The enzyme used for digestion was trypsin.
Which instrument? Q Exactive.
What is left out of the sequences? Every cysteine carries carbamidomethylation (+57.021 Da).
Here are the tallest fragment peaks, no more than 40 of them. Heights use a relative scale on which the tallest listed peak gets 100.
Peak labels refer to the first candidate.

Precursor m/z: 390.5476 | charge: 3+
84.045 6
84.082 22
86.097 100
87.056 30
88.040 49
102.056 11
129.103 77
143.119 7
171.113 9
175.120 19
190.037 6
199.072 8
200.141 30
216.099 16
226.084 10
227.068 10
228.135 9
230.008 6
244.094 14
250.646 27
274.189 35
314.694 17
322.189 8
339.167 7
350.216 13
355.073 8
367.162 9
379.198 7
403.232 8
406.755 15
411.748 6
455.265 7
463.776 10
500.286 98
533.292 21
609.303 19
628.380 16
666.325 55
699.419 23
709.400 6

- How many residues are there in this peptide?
  10 residues in total.

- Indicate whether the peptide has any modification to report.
  No.

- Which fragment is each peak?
  y1+ +R at 175.120; y2+ +V at 274.189; y3+ +E at 403.232; y4+ +P at 500.286; y4++ at 250.646; y5+ +K at 628.380; y5++ at 314.694; y6+ +A at 699.419; y6++ at 350.216; y7++ +L at 406.755; y8++ +N at 463.776; b2+ +NE at 244.094; y8-NH3++ at 455.265; b2-H2O+ at 226.084; b2-NH3+ at 227.068; a1+ at 87.056; a2+ at 216.099; int(AK) at 200.141; int(NL) at 228.135; Imm-E-H2O at 84.045; Imm-K-NH3 at 84.082; Imm-L/I at 86.097; Imm-E at 102.056

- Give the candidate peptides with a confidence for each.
    NENLAKPEVR - confident

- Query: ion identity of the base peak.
  Ion Imm-L/I is the peak at m/z 86.097: the immonium ion of leucine or isoleucine.

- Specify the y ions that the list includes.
  y1, y2, y3, y4, y5, y6, y7 and y8.

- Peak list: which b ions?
  b2.